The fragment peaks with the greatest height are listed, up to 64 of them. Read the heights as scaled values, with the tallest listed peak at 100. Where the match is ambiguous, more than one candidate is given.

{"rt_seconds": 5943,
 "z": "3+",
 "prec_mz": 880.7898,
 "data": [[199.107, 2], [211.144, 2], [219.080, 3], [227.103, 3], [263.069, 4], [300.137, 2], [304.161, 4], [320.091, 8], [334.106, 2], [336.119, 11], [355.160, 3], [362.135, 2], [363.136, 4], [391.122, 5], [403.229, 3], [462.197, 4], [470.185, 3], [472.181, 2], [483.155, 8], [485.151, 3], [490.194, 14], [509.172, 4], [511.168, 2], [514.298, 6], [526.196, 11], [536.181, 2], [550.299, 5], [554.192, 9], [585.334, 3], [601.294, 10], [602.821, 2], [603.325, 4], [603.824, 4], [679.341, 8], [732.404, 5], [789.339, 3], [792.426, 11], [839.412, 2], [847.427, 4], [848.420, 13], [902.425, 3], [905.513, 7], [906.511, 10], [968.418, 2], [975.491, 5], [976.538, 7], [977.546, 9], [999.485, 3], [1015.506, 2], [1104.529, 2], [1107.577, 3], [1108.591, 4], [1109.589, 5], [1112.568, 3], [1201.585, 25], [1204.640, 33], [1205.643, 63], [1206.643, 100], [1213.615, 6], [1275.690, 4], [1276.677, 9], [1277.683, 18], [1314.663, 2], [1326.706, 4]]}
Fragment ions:
mz,ion
304.161,y2
514.298,y4
585.334,y5
601.294,y10++
732.404,y6
847.427,y7
975.491,y8
1104.529,y9
1201.585,y10
1213.615,b11
1314.663,y11
1326.706,b12
Leading candidate: ITPLPEFQSEALLPEQDFAPIER [very likely]
Molecular formula: C121H186N28O38
Theoretical neutral mass: 2639.3483 Da
Explained intensity: 14%
Protein's organism: Paracoccus denitrificans
Measured neutral mass: 2639.348 Da
Likely interfering peptide: YGDM(ox)APMAIIEFVER (2+, m/z 879.41): b3 336.119, y3 403.229, b4 483.155, y4 550.299, b5 554.192, y5 679.341, y6 792.426, y7 905.513, y8 976.538, y10 1204.640

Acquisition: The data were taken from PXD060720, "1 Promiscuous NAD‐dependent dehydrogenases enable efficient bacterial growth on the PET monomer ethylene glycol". Material from Paracoccus denitrificans SD1 was analysed. Recorded for this sample: material: cells. Protein digestion was performed with trypsin. Instrument and fragmentation method: Orbitrap Exploris 480, HCD.